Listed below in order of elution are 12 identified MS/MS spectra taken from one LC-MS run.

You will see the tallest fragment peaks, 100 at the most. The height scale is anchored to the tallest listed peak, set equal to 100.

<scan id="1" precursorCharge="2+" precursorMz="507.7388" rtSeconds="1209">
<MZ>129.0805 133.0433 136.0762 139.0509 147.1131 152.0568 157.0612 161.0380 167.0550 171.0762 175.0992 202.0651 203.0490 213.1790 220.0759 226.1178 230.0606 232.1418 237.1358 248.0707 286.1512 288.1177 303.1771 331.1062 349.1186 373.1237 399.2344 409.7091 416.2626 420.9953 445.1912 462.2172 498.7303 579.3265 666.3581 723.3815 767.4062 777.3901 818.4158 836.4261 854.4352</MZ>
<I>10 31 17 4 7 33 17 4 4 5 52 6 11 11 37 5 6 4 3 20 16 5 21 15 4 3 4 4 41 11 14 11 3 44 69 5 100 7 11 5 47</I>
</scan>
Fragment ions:
133.0433  a1+
136.0762  imm. Y
220.0759  a2+
230.0606  b2-H2O+
248.0707  b2+
286.1512  y2-NH3+
303.1771  y2+
331.1062  b3-H2O+
349.1186  b3+
399.2344  y3-NH3+
416.2626  y3+
498.7303  parent-H2O++
579.3265  y4+
666.3581  y5+
767.4062  y6+
836.4261  y7-H2O+
854.4352  y7+
Possible sequences: {"C[+57.0215]STSYIQR": "secure"}
Theoretical neutral mass: 1013.4600 Da
Bonds covered: 6 of 7
Protein match: Hypothetical FtsK, cell division protein (BruAb2_0694, Q577T3)
Species: Brucella abortus

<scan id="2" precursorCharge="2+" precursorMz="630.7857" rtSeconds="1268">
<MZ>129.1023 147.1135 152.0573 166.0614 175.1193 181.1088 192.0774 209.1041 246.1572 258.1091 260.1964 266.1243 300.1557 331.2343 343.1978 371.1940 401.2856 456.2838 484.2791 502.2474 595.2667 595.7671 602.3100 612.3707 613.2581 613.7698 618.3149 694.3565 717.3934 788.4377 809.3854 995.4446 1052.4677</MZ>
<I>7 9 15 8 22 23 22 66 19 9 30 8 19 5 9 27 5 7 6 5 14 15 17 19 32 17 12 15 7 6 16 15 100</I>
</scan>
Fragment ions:
175.1193  y1+
181.1088  a2+
209.1041  b2+
246.1572  y2+
266.1243  b3+
595.2667  y11++
595.7671  y11++ iso1
694.3565  y6+
809.3854  y7+
995.4446  y9+
1052.4677  y10+
Possible sequences: {"AHGADDFATEAR": "secure"}
Theoretical neutral mass: 1259.5531 Da
Bonds covered: 7 of 11
Protein match: Pyruvate dehydrogenase complex repressor (BruAb2_0172, Q579R8)
Species: Brucella abortus

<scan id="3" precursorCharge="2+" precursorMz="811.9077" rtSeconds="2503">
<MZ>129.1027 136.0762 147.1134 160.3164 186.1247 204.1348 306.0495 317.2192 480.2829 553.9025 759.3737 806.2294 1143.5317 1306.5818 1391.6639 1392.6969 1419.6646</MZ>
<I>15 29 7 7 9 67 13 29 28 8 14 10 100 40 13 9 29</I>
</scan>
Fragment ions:
129.1027  y1-H2O+
136.0762  imm. Y
147.1134  y1+
186.1247  y2-H2O+
204.1348  y2+
317.2192  y3+
480.2829  y4+
1143.5317  b10+
Possible sequences: {"AENEDRVTIDYLGK": "probable"}
Theoretical neutral mass: 1621.7948 Da
Bonds covered: 4 of 13
Protein match: Trigger factor (tig, Q57DK9)
Species: Brucella abortus

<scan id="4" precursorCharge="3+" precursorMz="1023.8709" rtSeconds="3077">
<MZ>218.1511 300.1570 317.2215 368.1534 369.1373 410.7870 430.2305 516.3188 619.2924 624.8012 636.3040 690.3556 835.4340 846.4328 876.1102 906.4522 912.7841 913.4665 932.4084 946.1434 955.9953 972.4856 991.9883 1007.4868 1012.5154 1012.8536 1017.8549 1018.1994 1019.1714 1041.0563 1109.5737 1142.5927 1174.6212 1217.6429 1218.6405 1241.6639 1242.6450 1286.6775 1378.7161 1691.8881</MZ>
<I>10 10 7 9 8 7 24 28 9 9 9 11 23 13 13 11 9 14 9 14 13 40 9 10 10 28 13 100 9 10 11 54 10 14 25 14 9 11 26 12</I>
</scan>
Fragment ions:
218.1511  y2+
300.1570  int(ADL)
317.2215  y3+
368.1534  b4-H2O+
369.1373  b4-NH3+
516.3188  y5+
619.2924  b6-NH3+
624.8012  b12-H2O++
636.3040  b6+
690.3556  b13++
835.4340  y8+
846.4328  b16++
906.4522  b17-NH3++
955.9953  b18-NH3++
972.4856  y9+
1007.4868  b10-NH3+
1017.8549  parent-H2O+++
1018.1994  parent-NH3+++
1041.0563  b20-NH3++
1109.5737  b21-NH3++
1142.5927  y11+
1217.6429  y23++
1241.6639  y12+
1378.7161  y13+
1691.8881  b16+
Possible sequences: {"QAADLHSSTINQIAIQHVAVHGFDAQVAK": "probable"}
Theoretical neutral mass: 3068.5792 Da
Bonds covered: 10 of 28
Protein match: Aminotransferase, class I (BruAb1_1374, Q57CC9)
Species: Brucella abortus

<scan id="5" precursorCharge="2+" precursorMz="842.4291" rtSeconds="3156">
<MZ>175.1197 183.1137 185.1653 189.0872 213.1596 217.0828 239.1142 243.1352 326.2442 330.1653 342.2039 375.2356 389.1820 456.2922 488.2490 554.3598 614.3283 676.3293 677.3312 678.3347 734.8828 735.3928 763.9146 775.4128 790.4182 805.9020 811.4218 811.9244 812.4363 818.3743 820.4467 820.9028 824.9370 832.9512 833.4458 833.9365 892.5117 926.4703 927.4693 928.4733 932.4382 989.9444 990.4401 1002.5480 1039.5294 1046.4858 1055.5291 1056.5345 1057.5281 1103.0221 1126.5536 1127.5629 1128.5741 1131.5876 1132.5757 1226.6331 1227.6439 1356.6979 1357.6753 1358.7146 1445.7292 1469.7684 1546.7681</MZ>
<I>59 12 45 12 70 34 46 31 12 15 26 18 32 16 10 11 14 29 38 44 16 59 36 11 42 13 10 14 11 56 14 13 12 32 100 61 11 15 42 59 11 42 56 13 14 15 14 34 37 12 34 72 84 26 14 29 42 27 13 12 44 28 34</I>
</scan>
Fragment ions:
175.1197  y1+
239.1142  b2+
614.3283  y10-NH3++
676.3293  y5+
775.4128  y6+
1002.5480  y8+
1131.5876  y9+
1226.6331  y10-H2O+
1227.6439  y10-NH3+
1358.7146  y11+
1445.7292  y12+
1546.7681  y13+
Possible sequences: {"HTSNIENIVVWTDR": "secure"}
Theoretical neutral mass: 1682.8376 Da
Bonds covered: 8 of 13
Protein match: Peptidase, M24 family (BruAb1_1520, Q57BY6)
Species: Brucella abortus

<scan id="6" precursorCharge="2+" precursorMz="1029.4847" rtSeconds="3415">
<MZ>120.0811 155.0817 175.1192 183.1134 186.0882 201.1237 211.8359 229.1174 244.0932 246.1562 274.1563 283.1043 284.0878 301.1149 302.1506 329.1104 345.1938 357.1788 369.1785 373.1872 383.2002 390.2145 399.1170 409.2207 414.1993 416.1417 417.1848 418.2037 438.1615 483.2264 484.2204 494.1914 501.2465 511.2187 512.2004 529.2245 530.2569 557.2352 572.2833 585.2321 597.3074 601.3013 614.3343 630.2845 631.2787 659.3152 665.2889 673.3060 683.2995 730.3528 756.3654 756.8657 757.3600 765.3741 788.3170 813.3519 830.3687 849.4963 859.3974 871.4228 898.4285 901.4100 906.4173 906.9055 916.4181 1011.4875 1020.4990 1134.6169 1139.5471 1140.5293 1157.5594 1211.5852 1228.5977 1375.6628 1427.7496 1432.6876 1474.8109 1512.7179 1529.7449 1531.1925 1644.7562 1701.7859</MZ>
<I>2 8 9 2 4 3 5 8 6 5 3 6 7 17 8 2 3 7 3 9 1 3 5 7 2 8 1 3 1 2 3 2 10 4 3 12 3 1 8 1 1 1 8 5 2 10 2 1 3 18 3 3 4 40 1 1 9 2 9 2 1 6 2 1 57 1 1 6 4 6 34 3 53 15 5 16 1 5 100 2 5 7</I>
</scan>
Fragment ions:
120.0811  imm. F
155.0817  int(PG)
175.1192  y1+
186.0882  int(QG)
201.1237  a2+
229.1174  b2+
244.0932  int(DQ)
246.1562  y2+
301.1149  int(DQG)
302.1506  int(PGF)
357.1788  b3+
373.1872  int(PGFA)
409.2207  y3+
414.1993  b4+
416.1417  int(DQGD)
501.2465  int(PGFAQ)
511.2187  b5-H2O+
512.2004  b5-NH3+
529.2245  b5+
572.2833  y4+
614.3343  int(PGFAQL)
659.3152  y5+
665.2889  b7-H2O+
683.2995  b7+
730.3528  y6+
756.3654  y14-H2O++
756.8657  y14-NH3++
765.3741  y14++
830.3687  b8+
859.3974  y7+
901.4100  b9+
906.4173  y17-H2O++
906.9055  y17-NH3++
916.4181  y8+
1011.4875  y9-H2O+
1139.5471  y10-H2O+
1140.5293  y10-NH3+
1157.5594  y10+
1228.5977  y11+
1375.6628  y12+
1432.6876  y13+
1512.7179  y14-NH3+
1529.7449  y14+
1644.7562  y15+
1701.7859  y16+
Possible sequences: {"LDQGDPGFAQLGEASYYAR": "secure"}
Theoretical neutral mass: 2056.9490 Da
Bonds covered: 16 of 18
Protein match: GDP-perosamine N-formyltransferase (wbkC, Q2YML4)
Species: Brucella abortus

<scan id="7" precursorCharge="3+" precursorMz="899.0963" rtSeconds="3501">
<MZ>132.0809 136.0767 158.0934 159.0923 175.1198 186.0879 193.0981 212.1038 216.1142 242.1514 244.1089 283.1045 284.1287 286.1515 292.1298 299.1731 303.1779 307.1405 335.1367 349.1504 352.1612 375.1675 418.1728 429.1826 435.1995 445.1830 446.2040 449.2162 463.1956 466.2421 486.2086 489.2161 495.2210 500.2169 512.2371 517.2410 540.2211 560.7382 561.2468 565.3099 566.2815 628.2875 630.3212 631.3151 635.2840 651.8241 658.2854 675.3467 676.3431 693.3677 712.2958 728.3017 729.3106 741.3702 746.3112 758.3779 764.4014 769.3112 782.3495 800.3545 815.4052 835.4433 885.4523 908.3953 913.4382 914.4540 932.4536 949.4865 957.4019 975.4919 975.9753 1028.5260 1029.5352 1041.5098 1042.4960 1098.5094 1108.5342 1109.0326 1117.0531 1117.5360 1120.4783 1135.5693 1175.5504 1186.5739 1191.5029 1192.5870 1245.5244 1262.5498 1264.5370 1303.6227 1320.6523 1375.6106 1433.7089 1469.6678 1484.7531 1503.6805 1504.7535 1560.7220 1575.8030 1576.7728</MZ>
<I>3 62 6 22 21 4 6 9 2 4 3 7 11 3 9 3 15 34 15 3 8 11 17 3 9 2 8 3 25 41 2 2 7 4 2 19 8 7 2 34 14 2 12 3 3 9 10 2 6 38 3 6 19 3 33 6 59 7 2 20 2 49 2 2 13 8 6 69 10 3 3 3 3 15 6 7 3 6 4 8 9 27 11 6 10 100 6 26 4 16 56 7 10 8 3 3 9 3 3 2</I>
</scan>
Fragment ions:
136.0767  imm. Y
158.0934  y1-NH3+
159.0923  imm. W
175.1198  y1+
186.0879  int(QG)
212.1038  int(PN)
216.1142  int(GW-CO)
242.1514  int(IQ)
244.1089  int(GW)
286.1515  y2-NH3+
292.1298  int(YQ)
299.1731  int(IQG)
303.1779  y2+
307.1405  a4+
335.1367  b4+
349.1504  int(GYQ)
375.1675  int(PNY)
435.1995  a5+
445.1830  b5-H2O+
446.2040  int(GYQP)
449.2162  y3-NH3+
463.1956  b5+
466.2421  y3+
486.2086  int(QGWN)
495.2210  int(PGEPN)
517.2410  int(PNYAA)
565.3099  y4+
630.3212  int(PNYAAI)
658.2854  int(PGEPNY)
676.3431  y5-NH3+
693.3677  y5+
728.3017  b8-H2O+
746.3112  b8+
764.4014  y6+
835.4433  y7+
932.4536  y8-NH3+
949.4865  y8+
957.4019  b10+
975.4919  y17++
1108.5342  y20-NH3++
1109.0326  y20-NH3++ iso1
1117.0531  y20++
1120.4783  b11+
1135.5693  y9+
1175.5504  y10-NH3+
1191.5029  b12+
1192.5870  y10+
1245.5244  b13-NH3+
1262.5498  b13+
1303.6227  y11-NH3+
1320.6523  y11+
1375.6106  b14+
1433.7089  y12+
1503.6805  b15+
1504.7535  y13+
1560.7220  b16+
1575.8030  y14+
Possible sequences: {"GGGYQPGEPNYAAIQGWNAAQVYQR": "secure"}
Theoretical neutral mass: 2694.2575 Da
Bonds covered: 18 of 24
Protein match: Lytic murein transglycosylase, hypothetical (BruAb1_1807, Q57B61)
Species: Brucella abortus

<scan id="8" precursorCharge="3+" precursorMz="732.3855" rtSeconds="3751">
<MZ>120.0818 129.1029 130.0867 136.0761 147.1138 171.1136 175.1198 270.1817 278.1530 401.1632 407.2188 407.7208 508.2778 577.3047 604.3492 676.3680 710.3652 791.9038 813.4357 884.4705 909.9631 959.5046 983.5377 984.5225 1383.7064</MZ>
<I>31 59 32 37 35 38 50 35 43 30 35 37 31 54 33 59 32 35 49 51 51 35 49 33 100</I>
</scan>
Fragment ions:
129.1029  y1-H2O+
130.0867  y1-NH3+
147.1138  y1+
171.1136  b2+
270.1817  b3+
278.1530  y2+
407.2188  y7++
577.3047  y5+
676.3680  y6+
813.4357  y7+
884.4705  y8+
909.9631  b18++
959.5046  b19++
983.5377  y9+
1383.7064  y13+
Possible sequences: {"LGVEDVAKGDEVVAHVAEVMK": "secure"}
Theoretical neutral mass: 2194.1304 Da
Bonds covered: 11 of 20
Protein match: DUF2853 domain-containing protein (BruAb1_1395, Q57CA8)
Species: Brucella abortus

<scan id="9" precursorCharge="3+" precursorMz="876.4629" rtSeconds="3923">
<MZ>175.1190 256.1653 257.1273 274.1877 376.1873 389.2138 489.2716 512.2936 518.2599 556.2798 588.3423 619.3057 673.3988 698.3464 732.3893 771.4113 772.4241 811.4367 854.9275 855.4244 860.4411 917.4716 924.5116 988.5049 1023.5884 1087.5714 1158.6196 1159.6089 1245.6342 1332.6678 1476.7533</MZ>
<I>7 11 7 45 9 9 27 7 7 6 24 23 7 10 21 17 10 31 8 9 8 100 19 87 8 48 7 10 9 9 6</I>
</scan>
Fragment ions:
175.1190  y1+
256.1653  b3+
274.1877  y2+
389.2138  y3+
518.2599  y4+
619.3057  y5+
698.3464  b8+
732.3893  y6+
811.4367  b9+
860.4411  y7+
917.4716  y8+
924.5116  b10+
988.5049  y9+
1023.5884  b11+
1087.5714  y10+
1158.6196  y11+
1245.6342  y12+
1332.6678  y13+
1476.7533  y15+
Possible sequences: {"AAIADGAQIIVQGSSSAVAGQITEDVR": "secure"}
Theoretical neutral mass: 2626.3562 Da
Bonds covered: 19 of 26
Protein match: Leu/Ile/Val-binding protein homolog 4 (BruAb2_0024, Q57A58)
Species: Brucella abortus

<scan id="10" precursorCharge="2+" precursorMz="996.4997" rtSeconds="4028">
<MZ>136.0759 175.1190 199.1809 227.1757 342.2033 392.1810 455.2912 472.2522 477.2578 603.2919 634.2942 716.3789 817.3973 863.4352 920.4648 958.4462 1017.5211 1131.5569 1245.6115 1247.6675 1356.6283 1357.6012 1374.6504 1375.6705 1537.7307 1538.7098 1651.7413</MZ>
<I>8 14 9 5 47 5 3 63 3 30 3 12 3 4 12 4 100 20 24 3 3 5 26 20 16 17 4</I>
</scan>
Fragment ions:
136.0759  imm. Y
175.1190  y1+
199.1809  a2+
227.1757  b2+
342.2033  b3+
392.1810  int(DLY)
455.2912  b4+
472.2522  y4+
603.2919  y5+
716.3789  y6+
817.3973  y14-NH3++
863.4352  y7+
920.4648  y8+
958.4462  b8-NH3+
1017.5211  y9+
1131.5569  y10+
1245.6115  y11+
1356.6283  y12-H2O+
1374.6504  y12+
1537.7307  y13+
Possible sequences: {"LLDLYENNPGFIMPAER": "secure"}
Theoretical neutral mass: 1990.9822 Da
Bonds covered: 13 of 16
Protein match: Methionine--tRNA ligase (metG, Q57DD3)
Species: Brucella abortus

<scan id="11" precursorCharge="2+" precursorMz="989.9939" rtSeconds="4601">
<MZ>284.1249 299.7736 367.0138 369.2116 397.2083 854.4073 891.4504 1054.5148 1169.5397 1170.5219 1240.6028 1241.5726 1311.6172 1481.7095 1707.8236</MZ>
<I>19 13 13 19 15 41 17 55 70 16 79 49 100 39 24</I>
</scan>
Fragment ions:
284.1249  int(PEG)
369.2116  b4+
397.2083  int(LPEG)
854.4073  y16++
891.4504  y8+
1054.5148  y9+
1169.5397  y10+
1311.6172  y12+
1481.7095  y14+
1707.8236  y16+
Possible sequences: {"ASLPEGLAADYAAC[+57.0215]MLGLR": "probable"}
Theoretical neutral mass: 1977.9652 Da
Bonds covered: 7 of 18
Protein match: Glutamine-dependent NAD(+) synthetase (nadE, Q57DB4)
Species: Brucella abortus

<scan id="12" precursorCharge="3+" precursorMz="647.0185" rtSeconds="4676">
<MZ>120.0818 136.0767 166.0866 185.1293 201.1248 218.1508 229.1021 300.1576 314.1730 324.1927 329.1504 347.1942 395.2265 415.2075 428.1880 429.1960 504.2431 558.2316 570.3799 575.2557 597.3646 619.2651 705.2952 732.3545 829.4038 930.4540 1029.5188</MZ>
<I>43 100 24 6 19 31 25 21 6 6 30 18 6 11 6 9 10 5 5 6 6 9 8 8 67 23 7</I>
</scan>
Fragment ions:
201.1248  a2+
300.1576  int(AEV)
314.1730  int(LAE)
324.1927  b3-H2O+
395.2265  b4-H2O+
415.2075  y7++
504.2431  y4+
597.3646  b6+
619.2651  y5+
732.3545  y6+
829.4038  y7+
930.4540  y8+
1029.5188  y9+
Possible sequences: {"EVLAALLAEVTPLDEEAR": "probable"}
Theoretical neutral mass: 1938.0310 Da
Bonds covered: 7 of 17
Protein match: DNA ligase (ligA, Q57C89)
Species: Brucella abortus

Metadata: Sample source (organism): Brucella abortus. The sample: strain: 104-M; material: cells. Proteolysis was carried out with trypsin. Mass spectrometer used: Q Exactive.